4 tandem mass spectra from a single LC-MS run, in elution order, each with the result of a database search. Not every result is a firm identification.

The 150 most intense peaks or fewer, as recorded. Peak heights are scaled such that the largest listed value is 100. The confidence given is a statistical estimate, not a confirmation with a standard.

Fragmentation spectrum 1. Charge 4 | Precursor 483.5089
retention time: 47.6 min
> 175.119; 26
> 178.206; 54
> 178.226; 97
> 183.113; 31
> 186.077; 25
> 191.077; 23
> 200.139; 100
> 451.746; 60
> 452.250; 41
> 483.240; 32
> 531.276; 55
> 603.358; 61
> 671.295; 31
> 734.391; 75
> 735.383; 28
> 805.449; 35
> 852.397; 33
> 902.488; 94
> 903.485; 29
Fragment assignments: 175.12 y1 +R, 603.36 y4 +SK(+114.04)V, 734.39 y5 +M, 902.49 y7 +PA, 451.75 y7²⁺, 200.14 a2, 452.25 y7²⁺ isotope, 903.49 y7 isotope
Likeliest peptide: NISGK(+114.04)QSSLPAMSK(+114.04)VR
Probability correct: 35%
Neutral mass: 1930.006 Da

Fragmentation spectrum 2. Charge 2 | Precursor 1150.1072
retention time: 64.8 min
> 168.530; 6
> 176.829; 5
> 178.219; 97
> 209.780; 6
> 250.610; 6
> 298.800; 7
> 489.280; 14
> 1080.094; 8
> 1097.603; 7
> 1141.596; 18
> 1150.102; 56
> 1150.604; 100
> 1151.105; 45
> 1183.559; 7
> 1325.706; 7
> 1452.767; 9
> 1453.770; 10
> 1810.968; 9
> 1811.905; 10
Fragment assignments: 489.28 y4, 1452.77 y11, 1097.60 b9, 1325.71 b11 +VE, 1453.77 b12 +Q, 1810.97 b14 +K(+114.04)N(+0.98), 1141.60 prec-NH3²⁺
Likeliest peptide: ITVEYLQHIVEQK(+114.04)N(+0.98)GKER
Probability correct: 60%
Neutral mass: 2298.200 Da

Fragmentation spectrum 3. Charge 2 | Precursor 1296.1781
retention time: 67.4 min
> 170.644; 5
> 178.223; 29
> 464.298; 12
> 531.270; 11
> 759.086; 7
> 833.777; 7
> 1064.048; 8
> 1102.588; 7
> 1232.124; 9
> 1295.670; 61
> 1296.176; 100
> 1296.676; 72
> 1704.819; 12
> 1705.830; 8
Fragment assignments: 531.27 y4, 1102.59 y9, 1704.82 y14, 1064.05 y18²⁺, 464.30 b4, 1295.67 prec²⁺, 1296.18 prec²⁺ isotope, 1296.68 prec²⁺ 2nd isotope, 1705.83 y14 isotope
Likeliest peptide: KHVVPLPDGK(+114.04)STDFLPVDC(+57.02)PVR at M+1
Probability correct: 60%
Neutral mass: 2590.342 Da (M+1 peak)

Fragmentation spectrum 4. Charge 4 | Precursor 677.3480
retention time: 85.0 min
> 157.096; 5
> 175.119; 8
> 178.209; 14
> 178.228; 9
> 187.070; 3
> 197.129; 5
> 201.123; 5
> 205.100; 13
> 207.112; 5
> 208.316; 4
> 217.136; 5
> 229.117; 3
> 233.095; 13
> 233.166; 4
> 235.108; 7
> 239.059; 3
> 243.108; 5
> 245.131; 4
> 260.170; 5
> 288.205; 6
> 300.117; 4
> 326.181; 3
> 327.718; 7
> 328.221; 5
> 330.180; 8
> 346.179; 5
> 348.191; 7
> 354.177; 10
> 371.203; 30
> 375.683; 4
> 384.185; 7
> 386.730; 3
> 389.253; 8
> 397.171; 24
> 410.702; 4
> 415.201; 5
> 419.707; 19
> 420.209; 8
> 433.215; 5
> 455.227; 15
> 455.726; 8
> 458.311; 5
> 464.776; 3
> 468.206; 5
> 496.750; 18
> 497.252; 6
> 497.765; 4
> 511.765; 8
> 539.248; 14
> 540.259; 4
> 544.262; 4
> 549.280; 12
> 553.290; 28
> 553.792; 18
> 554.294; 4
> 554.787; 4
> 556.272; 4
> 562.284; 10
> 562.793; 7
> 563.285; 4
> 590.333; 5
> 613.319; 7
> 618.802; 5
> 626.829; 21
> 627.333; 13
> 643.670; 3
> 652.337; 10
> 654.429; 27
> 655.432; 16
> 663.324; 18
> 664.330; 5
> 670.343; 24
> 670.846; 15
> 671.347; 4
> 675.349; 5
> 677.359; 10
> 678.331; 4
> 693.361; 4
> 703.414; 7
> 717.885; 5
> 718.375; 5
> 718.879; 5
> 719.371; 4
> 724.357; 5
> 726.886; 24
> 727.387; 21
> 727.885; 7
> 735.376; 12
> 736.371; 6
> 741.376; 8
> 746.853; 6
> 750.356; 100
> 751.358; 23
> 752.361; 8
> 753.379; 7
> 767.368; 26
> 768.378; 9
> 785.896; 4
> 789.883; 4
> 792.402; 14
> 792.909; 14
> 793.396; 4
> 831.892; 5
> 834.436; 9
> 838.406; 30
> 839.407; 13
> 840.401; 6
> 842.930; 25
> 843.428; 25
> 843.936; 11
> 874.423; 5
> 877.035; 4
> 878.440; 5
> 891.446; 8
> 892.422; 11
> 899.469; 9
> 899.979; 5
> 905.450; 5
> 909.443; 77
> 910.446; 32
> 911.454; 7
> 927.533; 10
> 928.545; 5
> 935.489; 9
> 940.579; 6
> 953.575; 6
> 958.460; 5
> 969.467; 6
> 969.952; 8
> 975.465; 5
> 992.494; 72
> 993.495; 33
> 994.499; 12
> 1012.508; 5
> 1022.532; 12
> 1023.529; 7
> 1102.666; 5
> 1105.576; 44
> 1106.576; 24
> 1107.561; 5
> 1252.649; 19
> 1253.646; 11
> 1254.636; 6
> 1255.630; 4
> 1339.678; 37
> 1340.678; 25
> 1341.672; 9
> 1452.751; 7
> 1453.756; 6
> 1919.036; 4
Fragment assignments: 175.12 y1 +R, 288.21 y2 +L, 389.25 y3 +T, 549.28 y4 +C(+57.02), 663.32 y5 +N, 750.36 y6 +S, 375.68 y6²⁺, 992.49 y7 +K(+114.04), 496.75 y7²⁺, 1105.58 y8 +I, 553.29 y8²⁺, 1252.65 y9 +F, 626.83 y9²⁺, 1339.68 y10 +S, 670.34 y10²⁺, 1452.75 y11 +L, 726.89 y11²⁺, 792.40 y12²⁺ +M, 842.93 y13²⁺ +T, 899.47 y14²⁺ +L, 371.20 b2 +K(+114.04)Q, 652.34 b5 +PPS, 767.37 b6 +D, 384.19 b6²⁺, 838.41 b7 +A, 419.71 b7²⁺, 909.44 b8 +A, 455.23 b8²⁺, 1022.53 b9 +L, 511.77 b9²⁺, 562.28 b10²⁺ +T, 975.47 y7-NH3, 717.89 y11-H2O²⁺, 718.38 y11-NH3²⁺, 354.18 b2-NH3, 410.70 b7-H2O²⁺, 892.42 b8-NH3, 618.80 b11-H2O²⁺, 675.35 b12-H2O²⁺, 187.07 internal DA, 201.12 internal LS, 205.10 internal TM-CO, 207.11 internal SF-CO, 217.14 internal ML-CO, 233.10 internal TM, 235.11 internal SF, 245.13 internal ML, 300.12 internal PSD, 330.18 internal K(+114.04)S, 346.18 internal LTM, 348.19 internal LSF, 397.17 internal PPSD, 468.21 internal PPSDA, 539.25 internal PPSDAA, 590.33 internal SFIK(+114.04), 420.21 b7²⁺ isotope, 455.73 b8²⁺ isotope, 497.25 y7²⁺ isotope, 553.79 y8²⁺ isotope, 554.29 y8²⁺ 2nd isotope, 627.33 y9²⁺ isotope, 664.33 y5 isotope, 670.85 y10²⁺ isotope, 671.35 y10²⁺ 2nd isotope, 718.88 y11-NH3²⁺ isotope, 727.39 y11²⁺ isotope, 727.89 y11²⁺ 2nd isotope, 751.36 y6 isotope, 752.36 y6 2nd isotope, 768.38 b6 isotope, 792.91 y12²⁺ isotope, 839.41 b7 isotope, 843.43 y13²⁺ isotope, 843.94 y13²⁺ 2nd isotope, 910.45 b8 isotope, 911.45 b8 2nd isotope, 993.50 y7 isotope, 994.50 y7 2nd isotope, 1023.53 b9 isotope, 1106.58 y8 isotope, 1253.65 y9 isotope, 1340.68 y10 isotope, 1341.67 y10 2nd isotope, 1453.76 y11 isotope
Likeliest peptide: K(+114.04)QPPSDAALTMLSFIK(+114.04)SNC(+57.02)TLR
Probability correct: 85%
From protein: E3 ubiquitin-protein ligase RNF213 (RNF213, Q63HN8)
Neutral mass: 2705.363 Da
Order not shown by the fragments: K1-Q2, P3-S5

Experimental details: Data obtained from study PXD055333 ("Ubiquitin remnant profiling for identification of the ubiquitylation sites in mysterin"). The sample analysed here came from Homo sapiens. Conditions of this sample: strain: HEK293T; material: cells; genotype: mysterin RZ finger mutant (H4509A) overexpression; extract: K-ε-GG ubiquitin remnant peptide enrichment. Digestion enzyme: trypsin. Data were collected with HCD fragmentation on Orbitrap Fusion Lumos.